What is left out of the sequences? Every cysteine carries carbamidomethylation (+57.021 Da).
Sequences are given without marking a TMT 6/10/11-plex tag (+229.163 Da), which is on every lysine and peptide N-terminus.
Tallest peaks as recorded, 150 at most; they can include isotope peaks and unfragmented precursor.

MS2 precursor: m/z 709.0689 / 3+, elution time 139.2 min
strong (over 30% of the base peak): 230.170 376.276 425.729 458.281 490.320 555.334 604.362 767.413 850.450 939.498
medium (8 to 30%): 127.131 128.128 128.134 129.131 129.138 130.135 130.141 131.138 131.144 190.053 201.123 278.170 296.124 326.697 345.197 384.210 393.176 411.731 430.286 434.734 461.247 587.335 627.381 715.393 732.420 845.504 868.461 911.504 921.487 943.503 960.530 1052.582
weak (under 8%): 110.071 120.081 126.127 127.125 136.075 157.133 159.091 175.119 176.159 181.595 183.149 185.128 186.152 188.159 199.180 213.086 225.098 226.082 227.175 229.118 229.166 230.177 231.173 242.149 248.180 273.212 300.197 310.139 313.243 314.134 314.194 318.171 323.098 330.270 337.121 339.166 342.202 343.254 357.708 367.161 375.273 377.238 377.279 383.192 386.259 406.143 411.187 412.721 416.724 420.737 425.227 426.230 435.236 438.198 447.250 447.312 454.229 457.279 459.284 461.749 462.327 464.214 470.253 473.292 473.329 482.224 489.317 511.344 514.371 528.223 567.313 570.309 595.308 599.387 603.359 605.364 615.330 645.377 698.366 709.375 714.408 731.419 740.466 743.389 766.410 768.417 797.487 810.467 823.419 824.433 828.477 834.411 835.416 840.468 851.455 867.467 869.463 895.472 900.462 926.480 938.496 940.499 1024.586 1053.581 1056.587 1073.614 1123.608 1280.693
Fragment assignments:
m/z 376.276: y(1) +K
m/z 490.320: y(2) +N
m/z 604.362: y(3) +N
m/z 732.420: y(4) +Q
m/z 845.504: y(5) +L
m/z 960.530: y(6) +D
m/z 1073.614: y(7) +L
m/z 345.197: b(1) +D
m/z 458.281: b(2) +L
m/z 555.334: b(3) +P
m/z 767.413: b(5) +PD
m/z 868.461: b(6) +T
m/z 939.498: b(7) +A
m/z 1052.582: b(8) +L
m/z 1280.693: b(10) +LD
m/z 473.292: y(2)-NH3
m/z 587.335: y(3)-NH3
m/z 714.408: y(4)-H2O
m/z 715.393: y(4)-NH3
m/z 828.477: y(5)-NH3
m/z 943.503: y(6)-NH3
m/z 1056.587: y(7)-NH3
m/z 850.450: b(6)-H2O
m/z 921.487: b(7)-H2O
m/z 430.286: a(2)
m/z 840.468: a(6)
m/z 911.504: a(7)
m/z 1024.586: a(8)
m/z 157.133: int AL-CO
m/z 185.128: int AL
m/z 199.180: int LL-CO
m/z 201.123: int LD-CO
m/z 213.086: int PD
m/z 227.175: int LL
m/z 229.118: int LD
m/z 242.149: int LQ
m/z 296.124: int PDT-H2O
m/z 310.139: int PPD
m/z 314.134: int PDT
m/z 342.202: int LLD
m/z 411.187: int PPDT
m/z 482.224: int PPDTA
m/z 595.308: int PPDTAL
m/z 230.170: tag ion
m/z 126.127: reporter ion
m/z 127.125: reporter ion
m/z 127.131: reporter ion
m/z 128.128: reporter ion
m/z 128.134: reporter ion
m/z 129.131: reporter ion
m/z 129.138: reporter ion
m/z 130.135: reporter ion
m/z 130.141: reporter ion
m/z 131.138: reporter ion
m/z 131.144: reporter ion
m/z 231.173: tag ion iso1
m/z 377.279: y(1) iso1
m/z 459.284: b(2) iso1
m/z 605.364: y(3) iso1
m/z 768.417: b(5) iso1
m/z 851.455: b(6)-H2O iso1
m/z 869.463: b(6) iso1
m/z 940.499: b(7) iso1
m/z 1053.581: b(8) iso1
Best candidate: DLPPDTALLDLQNNK (confident, 99%)
PTMs: only the fixed ones
Chemical formula: C88[13C]8H159N21[15N]2O30
Monoisotopic mass: 2124.1832 Da
Precursor error: +0.8 ppm
Share of listed intensity explained: 71%
Bond coverage: 13 of 14
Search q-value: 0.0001
Residues whose order the peaks leave open: P4-D5
Likely also present: FLHIPTM[Oxidation]ENGPELILR (3+), giving y(1) 175.119, y(4) 514.371, b(3) 627.381, b(4) 740.466, y(7) 797.487

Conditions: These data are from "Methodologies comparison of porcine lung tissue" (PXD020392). The sample material stems from Sus scrofa domesticus. Conditions of this sample: material: lung tissue; tmt mix: control and hydrogen sulfide inhalation lung samples; fraction: fraction 4. The sample was digested using trypsin. Mass spectrometer Orbitrap Fusion Lumos, fragmentation HCD.